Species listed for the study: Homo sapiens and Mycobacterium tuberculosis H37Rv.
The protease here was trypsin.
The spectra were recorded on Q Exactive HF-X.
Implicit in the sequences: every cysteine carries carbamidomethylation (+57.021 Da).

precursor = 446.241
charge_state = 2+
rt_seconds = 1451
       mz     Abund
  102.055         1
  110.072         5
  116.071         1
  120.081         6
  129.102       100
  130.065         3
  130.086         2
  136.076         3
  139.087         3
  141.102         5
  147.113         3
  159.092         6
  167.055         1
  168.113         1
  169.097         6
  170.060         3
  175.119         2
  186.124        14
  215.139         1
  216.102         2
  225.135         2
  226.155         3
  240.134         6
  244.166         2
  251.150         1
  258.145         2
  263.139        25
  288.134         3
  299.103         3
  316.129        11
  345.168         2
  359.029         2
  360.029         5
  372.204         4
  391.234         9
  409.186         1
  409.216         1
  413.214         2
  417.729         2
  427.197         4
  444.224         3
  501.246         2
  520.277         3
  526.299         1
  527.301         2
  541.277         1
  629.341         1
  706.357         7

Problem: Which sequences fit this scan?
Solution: GKWEKPF
Assignment confidence: very high, 98%
Other contenders: none

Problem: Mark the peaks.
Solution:
mz,ion
102.055,imm E
120.081,imm F
159.092,imm W
168.113,b2-H2O
169.097,b2-NH3
186.124,b2
263.139,y2
345.168,y5-NH3^2+
372.204,b3
391.234,y3
409.216,y6-NH3^2+
417.729,y6^2+
444.224,internal-KWE
501.246,b4
520.277,y4
541.277,internal-WEKP
629.341,b5
706.357,y5

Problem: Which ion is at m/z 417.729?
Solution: Assignment for m/z 417.729: y6^2+, i.e. the last 6 residues (KWEKPF), charge 2+.

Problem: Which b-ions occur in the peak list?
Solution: b2, b3, b4 and b5.